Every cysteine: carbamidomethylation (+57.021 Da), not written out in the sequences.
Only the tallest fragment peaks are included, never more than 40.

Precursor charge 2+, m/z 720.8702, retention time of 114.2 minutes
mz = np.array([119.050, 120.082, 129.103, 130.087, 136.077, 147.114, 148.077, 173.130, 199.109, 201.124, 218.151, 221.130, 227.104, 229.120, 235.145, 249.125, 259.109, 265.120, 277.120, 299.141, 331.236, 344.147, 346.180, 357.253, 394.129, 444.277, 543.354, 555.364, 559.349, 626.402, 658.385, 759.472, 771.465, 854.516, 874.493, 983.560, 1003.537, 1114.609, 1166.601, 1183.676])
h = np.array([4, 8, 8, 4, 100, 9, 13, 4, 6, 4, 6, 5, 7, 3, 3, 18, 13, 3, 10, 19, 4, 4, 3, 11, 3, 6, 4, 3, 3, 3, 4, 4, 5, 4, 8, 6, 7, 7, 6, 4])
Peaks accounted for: 147.11 y1, 357.25 y3, 543.35 y5, 658.39 y6, 771.47 y7, 1114.61 y10, 129.10 y1-H2O, 130.09 y1-NH3, 299.14 a2, 201.12 int(DL-CO), 229.12 int(DL), 344.15 int(DDL), 394.13 int(YDD), 136.08 imm. Y
First choice: YYDDLIDVSPLK
Match confidence: 99%
Mods: none | Molecular formula: C67H101N13O22 | Monoisotopic mass: 1439.7184 Da | Mass error: +5.2 ppm | Intensity explained: 54% | Bond coverage: 6 of 11 | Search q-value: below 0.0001 | Protein's organism: Candida albicans | Order not shown by the fragments: D3-L5, V8-S9, P10-L11

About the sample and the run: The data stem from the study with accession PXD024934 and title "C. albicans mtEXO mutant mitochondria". Sample source (organism): Candida albicans. Sample conditions: material: isolated mitochondria; extract: FASP trypsin digest. Proteolysis: trypsin. MS2 spectra: HCD, acquired on LTQ Orbitrap Elite.